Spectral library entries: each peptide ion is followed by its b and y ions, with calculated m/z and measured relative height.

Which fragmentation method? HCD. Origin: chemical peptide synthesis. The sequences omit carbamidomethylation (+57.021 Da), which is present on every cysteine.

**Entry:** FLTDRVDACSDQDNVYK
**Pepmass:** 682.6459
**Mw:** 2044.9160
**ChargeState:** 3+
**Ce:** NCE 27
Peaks
147.113|5 (y1),261.160|17 (b2),310.176|12 (y2),362.207|1 (b3),383.690|1 (y6++),
409.245|2 (y3),424.219|1 (b7++),441.204|1 (y7++),459.738|2 (b8++),484.720|1 (y8++),
523.287|5 (y4),539.753|2 (b9++),564.735|4 (y9++),633.336|1 (b5),638.314|6 (y5),
640.782|1 (b11++),704.812|1 (b12++),732.404|2 (b6),762.325|1 (b13++),766.373|8 (y6),
785.352|3 (y13++),819.347|2 (b14++),842.865|7 (y14++),847.431|5 (b7),868.881|2 (b15++),
881.400|9 (y7),893.389|100 (y15++),918.468|8 (b8),949.931|14 (y16++),950.413|15 (b16++),
968.432|15 (y8),1078.499|3 (b9),1128.463|3 (y9),1165.531|1 (b10),1199.500|2 (y10),
1280.558|1 (b11),1314.527|1 (y11),1408.616|1 (b12)

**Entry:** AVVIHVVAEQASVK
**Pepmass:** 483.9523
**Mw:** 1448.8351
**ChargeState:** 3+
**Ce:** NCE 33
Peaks
147.113|23 (y1),171.113|47 (b2),246.181|8 (y2),260.666|1 (b5++),270.181|6 (b3),
310.200|1 (b6++),333.213|15 (y3),404.250|15 (y4),520.324|9 (b5),532.309|13 (y5),
534.296|100 (y10++),590.838|16 (y11++),619.393|15 (b6),640.372|29 (y12++),661.352|14 (y6),
689.906|6 (y13++),718.461|3 (b7),732.389|39 (y7),789.498|1 (b8),831.457|71 (y8),
918.541|1 (b9),930.525|45 (y9),1067.584|11 (y10),1180.668|1 (y11)

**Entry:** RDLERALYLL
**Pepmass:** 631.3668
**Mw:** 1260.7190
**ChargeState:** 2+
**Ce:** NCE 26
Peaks
132.102|7 (y1),245.186|29 (y2),272.135|38 (b2),335.685|21 (b5++),427.746|17 (b7++),
509.277|39 (b8++),514.262|27 (b4),565.819|100 (b9++),748.472|23 (y6),877.514|9 (y7),
990.598|50 (y8),1105.625|22 (y9)